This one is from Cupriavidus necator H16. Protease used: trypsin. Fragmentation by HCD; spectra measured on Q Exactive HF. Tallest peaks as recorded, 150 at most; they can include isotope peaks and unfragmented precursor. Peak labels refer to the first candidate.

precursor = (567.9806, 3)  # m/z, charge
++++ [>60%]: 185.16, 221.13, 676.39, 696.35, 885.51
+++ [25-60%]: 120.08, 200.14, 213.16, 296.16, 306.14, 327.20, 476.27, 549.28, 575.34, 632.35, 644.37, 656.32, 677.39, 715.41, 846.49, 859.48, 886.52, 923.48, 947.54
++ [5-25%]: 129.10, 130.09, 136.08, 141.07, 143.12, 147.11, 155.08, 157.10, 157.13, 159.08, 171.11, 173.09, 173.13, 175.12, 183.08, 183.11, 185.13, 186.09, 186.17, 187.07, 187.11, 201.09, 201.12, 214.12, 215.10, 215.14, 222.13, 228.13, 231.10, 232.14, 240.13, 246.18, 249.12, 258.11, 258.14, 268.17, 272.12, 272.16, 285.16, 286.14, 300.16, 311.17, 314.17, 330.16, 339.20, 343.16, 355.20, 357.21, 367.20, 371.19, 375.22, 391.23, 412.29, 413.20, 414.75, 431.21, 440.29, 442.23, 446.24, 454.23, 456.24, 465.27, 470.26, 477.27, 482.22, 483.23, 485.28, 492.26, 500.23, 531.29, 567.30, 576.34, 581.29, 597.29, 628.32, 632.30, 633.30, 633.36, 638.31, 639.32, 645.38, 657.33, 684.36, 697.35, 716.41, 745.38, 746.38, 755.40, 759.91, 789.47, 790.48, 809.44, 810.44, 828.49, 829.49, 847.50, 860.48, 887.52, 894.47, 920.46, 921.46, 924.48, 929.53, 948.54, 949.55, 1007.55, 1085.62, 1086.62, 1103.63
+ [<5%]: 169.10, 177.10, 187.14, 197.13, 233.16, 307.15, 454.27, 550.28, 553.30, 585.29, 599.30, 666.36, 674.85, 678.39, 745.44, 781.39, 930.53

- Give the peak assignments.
  676.39 y6, 846.49 y8, 947.54 y9, 476.27 y4, 296.16 b3-H2O, 575.34 y5, 656.32 b7, 677.39 y6 iso1, 482.22 b5-H2O, 847.50 y8 iso1, 948.54 y9 iso1, 129.10 y1-H2O, 789.47 y7, 246.18 y2, 638.31 b7-H2O, 300.16 internal LAD, 147.11 y1, 828.49 y8-H2O, 201.09 b2, 367.20 b4-H2O, 173.09 a2, 183.08 b2-H2O, 357.21 y3-H2O, 343.16 internal ADVG, 929.53 y9-H2O, 130.09 y1-NH3, 581.29 b6-H2O, 272.12 internal DVG, 829.49 y8-H2O iso1, 240.13 internal GVT-H2O, 1085.62 y11-H2O, 657.33 b7 iso1, 272.16 internal TGL, 258.14 internal GVT, 431.21 internal TVTE, 375.22 y3, 790.48 y7 iso1, 477.27 y4 iso1, 371.19 internal ALAD, 1103.63 y11, 314.17 b3, 755.40 b8, 576.34 y5 iso1, 500.23 b5, 330.16 internal VTE, 483.23 b5-H2O iso1, 286.14 internal ADV, 414.75 y8-H2O++, 465.27 y9-H2O++, 639.32 b7-H2O iso1, 1086.62 y11-H2O iso1, 949.55 y9 iso2, 678.39 y6 iso2, 930.53 y9-H2O iso1, 599.30 b6

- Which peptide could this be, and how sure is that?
  #1 EALADVGVTGLTVTEVK [99%]

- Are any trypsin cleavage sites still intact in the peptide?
  Zero missed sites.

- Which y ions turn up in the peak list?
  y1, y2, y3, y4, y5, y6, y7, y8, y9 and y11.

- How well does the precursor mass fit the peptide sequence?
  Using the theoretical m/z of 567.9805, one obtains an error of +0.2 ppm.